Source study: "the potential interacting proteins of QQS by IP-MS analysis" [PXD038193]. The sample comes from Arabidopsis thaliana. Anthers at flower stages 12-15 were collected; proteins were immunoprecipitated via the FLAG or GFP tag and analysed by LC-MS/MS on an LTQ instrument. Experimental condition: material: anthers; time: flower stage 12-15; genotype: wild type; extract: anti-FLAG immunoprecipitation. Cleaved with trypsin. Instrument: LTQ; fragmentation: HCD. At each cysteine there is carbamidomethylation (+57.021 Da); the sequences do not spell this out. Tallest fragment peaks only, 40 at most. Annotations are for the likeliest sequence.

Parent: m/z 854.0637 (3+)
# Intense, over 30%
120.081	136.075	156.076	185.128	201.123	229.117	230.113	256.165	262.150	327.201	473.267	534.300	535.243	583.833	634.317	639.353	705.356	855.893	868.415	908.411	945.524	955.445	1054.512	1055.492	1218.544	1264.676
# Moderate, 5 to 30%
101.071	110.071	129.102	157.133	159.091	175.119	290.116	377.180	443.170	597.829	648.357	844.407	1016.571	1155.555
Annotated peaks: 175.119 -> y1, 262.150 -> y2, 377.180 -> y3, 535.243 -> y5, 634.317 -> y6, 705.356 -> y7, 868.415 -> y8, 955.445 -> y9, 1054.512 -> y10, 290.116 -> b3, 230.113 -> ATG internal, 101.071 -> immonium Q, 136.075 -> immonium Y
Match: AMSALCEATGADVTQVSYAVGTDSR [90%]
Calculated monoisotopic mass: 2559.1581 Da | Error: +4.4 ppm | Precursor neutral mass: 2559.169 Da | Residues whose order the peaks leave open: A1-S3, A4-Q15, G21-T22